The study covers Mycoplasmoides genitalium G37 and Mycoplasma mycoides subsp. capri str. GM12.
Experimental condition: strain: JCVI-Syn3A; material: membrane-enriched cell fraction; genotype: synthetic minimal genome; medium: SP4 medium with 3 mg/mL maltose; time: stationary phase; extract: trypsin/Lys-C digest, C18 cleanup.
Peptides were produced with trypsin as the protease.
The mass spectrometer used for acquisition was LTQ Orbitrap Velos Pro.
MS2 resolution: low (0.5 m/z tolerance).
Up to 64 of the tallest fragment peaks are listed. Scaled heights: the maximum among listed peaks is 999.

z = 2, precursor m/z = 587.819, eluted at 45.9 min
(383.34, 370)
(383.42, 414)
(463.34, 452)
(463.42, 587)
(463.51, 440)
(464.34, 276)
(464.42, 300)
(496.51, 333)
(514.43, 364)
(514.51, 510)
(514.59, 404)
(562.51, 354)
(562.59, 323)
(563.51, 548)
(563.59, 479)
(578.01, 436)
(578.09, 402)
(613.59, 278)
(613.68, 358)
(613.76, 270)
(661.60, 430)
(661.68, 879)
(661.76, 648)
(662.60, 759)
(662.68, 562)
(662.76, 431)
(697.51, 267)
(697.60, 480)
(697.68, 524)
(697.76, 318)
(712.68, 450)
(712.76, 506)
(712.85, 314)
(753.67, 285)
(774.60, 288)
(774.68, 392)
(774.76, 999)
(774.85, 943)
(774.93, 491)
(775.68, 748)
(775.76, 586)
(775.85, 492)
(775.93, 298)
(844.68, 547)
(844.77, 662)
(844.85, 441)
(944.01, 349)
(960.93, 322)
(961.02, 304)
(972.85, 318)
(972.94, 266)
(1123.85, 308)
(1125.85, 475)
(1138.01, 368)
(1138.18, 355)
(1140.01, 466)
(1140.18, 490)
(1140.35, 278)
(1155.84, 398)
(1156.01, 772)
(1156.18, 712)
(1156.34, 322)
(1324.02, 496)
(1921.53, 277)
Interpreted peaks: y4+ (463.42), y5+ +V (562.51), y6+ +V (661.68), y7+ +I (774.76), y9+ +SV (960.93), b5+ (514.51), b6+ +V (613.68), b7+ +V (712.76), b4-H2O+ (383.42)
Peptide call: VDSVIVVSNDK
ID confidence: 80%
Measured neutral mass: 1173.623 Da